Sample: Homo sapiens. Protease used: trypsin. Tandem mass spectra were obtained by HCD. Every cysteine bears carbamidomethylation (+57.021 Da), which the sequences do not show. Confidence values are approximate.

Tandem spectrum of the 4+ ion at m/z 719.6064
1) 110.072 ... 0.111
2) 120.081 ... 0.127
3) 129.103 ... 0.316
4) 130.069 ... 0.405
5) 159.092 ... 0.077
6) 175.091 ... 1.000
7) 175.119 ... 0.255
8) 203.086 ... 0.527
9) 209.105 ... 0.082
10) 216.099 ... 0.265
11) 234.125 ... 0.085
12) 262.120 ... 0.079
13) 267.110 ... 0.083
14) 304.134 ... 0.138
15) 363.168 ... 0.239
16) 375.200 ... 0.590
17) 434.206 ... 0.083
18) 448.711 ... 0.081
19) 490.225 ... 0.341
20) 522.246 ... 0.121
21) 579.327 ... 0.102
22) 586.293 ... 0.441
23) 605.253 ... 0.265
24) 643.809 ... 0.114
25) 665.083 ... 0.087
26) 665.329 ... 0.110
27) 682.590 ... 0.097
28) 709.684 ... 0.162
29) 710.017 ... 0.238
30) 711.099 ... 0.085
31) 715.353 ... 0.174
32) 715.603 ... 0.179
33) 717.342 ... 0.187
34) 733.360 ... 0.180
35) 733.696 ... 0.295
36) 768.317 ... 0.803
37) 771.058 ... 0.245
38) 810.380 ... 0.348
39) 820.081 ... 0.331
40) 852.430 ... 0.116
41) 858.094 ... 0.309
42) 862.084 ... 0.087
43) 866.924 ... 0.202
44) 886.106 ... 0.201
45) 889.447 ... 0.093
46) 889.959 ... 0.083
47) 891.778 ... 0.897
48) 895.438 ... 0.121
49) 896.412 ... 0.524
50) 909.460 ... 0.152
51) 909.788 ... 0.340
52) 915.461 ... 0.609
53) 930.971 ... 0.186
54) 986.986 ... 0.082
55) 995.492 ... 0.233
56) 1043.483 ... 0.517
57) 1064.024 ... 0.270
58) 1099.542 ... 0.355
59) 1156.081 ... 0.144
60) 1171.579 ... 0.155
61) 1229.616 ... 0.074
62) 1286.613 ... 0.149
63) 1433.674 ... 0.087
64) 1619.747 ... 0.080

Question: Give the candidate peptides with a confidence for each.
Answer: MATNFLAHEKIWFDKFKYDDAER
Confidence in the match: secure, 99%

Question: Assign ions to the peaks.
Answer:
110.072  imm. H
120.081  imm. F
159.092  imm. W
175.091  a2
175.119  y1
203.086  b2
209.105  int. AH
216.099  int. TN
234.125  int. NF-CO
262.120  int. NF
267.110  int. HE
304.134  b3
363.168  int. TNF
375.200  y3
434.206  int. ATNF
448.711  y7²⁺
490.225  y4
522.246  y8²⁺
586.293  y9²⁺
605.253  y5
643.809  y10²⁺
709.684  y16³⁺
710.017  y16³⁺ iso1
715.353  p-NH3⁴⁺
715.603  p-NH3⁴⁺ iso1
717.342  y11²⁺
733.360  y17³⁺
733.696  y17³⁺ iso1
768.317  y6
771.058  y18³⁺
810.380  y12²⁺
820.081  y19³⁺
858.094  b21³⁺
866.924  y13²⁺
891.778  y21³⁺
896.412  y7
915.461  y22³⁺
930.971  y14²⁺
986.986  y15-NH3²⁺
995.492  y15²⁺
1043.483  y8
1064.024  y16²⁺
1099.542  y17²⁺
1156.081  y18²⁺
1171.579  y9
1229.616  y19²⁺
1286.613  y10
1433.674  y11
1619.747  y12

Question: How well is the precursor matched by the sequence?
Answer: By calculation the m/z is 719.6023, which means an error of +5.8 ppm.

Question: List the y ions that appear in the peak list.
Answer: y1, y3, y4, y5, y6, y7, y8, y9, y10, y11, y12, y13, y14, y15, y16, y17, y18, y19, y21 and y22.

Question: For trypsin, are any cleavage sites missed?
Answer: Number missed: 3, directly after K10, K15 and K17.